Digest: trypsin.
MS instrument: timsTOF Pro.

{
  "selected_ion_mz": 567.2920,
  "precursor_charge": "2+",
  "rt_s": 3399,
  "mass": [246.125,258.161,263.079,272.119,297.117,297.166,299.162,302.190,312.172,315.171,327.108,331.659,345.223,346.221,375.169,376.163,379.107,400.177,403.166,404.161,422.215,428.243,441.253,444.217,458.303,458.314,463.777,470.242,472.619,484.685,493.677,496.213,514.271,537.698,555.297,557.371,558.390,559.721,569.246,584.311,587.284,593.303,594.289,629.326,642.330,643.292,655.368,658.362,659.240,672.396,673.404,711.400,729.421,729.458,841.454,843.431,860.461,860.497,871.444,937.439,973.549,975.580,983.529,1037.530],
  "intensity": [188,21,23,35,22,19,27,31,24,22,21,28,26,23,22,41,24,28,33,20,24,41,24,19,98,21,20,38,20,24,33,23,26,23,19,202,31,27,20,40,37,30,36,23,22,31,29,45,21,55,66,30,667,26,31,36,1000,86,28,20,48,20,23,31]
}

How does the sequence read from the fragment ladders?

The neutral mass of the precursor (m/z 567.2920, 2+) is 1132.569 Da.

Series: y; read from: C-terminus; start: water plus a proton (19.018):
y ion 345.223: +326.205 = unidentified residues
y ion 458.303: +113.080 = L/I
y ion 557.371: +99.068 = V
y ion 672.396: +115.025 = D
y ion 729.421: +57.025 = G
y ion 860.461: +131.040 = M
y ion 973.549: +113.088 = L/I
Last y ion to whole peptide (MH+): 160.03 = C(+57.02)

Combined: C(+57.02)LMGDVL{326.205}. These steps give only the mass of each gap. Each L may be isoleucine.

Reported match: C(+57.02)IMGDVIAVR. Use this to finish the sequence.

Gap 326.205 -> AVR (326.207)
Peptide mass: 1132.573 Da (calculated).

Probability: 99%
Ion assignments:
ion	m/z
a2	246.13
y3	345.22
y8-NH3(2+)	422.22
y4	458.30
y5	557.37
y6-NH3	655.37
y6	672.40
y7-H2O	711.40
y7	729.42
y8-NH3	843.43
y8	860.46
y9	973.55